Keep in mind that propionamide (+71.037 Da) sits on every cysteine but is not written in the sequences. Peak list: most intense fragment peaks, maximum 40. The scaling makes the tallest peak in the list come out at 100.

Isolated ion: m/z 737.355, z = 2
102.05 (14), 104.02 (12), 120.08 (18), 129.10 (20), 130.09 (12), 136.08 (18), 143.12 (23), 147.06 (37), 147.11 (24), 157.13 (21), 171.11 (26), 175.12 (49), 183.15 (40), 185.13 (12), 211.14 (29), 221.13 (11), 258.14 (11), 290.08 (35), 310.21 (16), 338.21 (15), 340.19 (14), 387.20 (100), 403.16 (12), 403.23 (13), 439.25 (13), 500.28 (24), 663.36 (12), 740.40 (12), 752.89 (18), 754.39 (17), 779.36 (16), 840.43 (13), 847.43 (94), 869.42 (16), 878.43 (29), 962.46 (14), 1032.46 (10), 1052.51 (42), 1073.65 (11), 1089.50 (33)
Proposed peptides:
1. (pyro)-QLICDPSYIPDR (99%)
PTMs: cyclisation to pyroglutamate on the N-terminus | Chemical formula: C65H100N16O21S | Monoisotopic mass: 1472.6970 Da | Matched intensity: 36% | Source protein: Rab GDP dissociation inhibitor alpha (GDI1, P31150) | Protein positions: 279-290 | Observed mass: 1472.695 Da | Order not fixed by the main ion series: Q1-I3, P6-Y8, P10-D11
Fragment annotation: 175.12 [y1]; 387.20 [y3]; 500.28 [y4]; 847.43 [y7]; 962.46 [y8]; 338.21 [b3]; 310.21 [a3]; 403.16 [int(ICD)]; 136.08 [immonium Y]

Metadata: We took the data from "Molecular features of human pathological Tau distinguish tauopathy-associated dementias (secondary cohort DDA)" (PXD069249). Sample species: Homo sapiens. Experimental condition: material: brain tissue, Brodmann area 39; extract: sarkosyl-insoluble fraction; clinical group: Pick's disease. The proteins had been digested by trypsin. The spectra come from Q Exactive HF, and fragmentation was by HCD.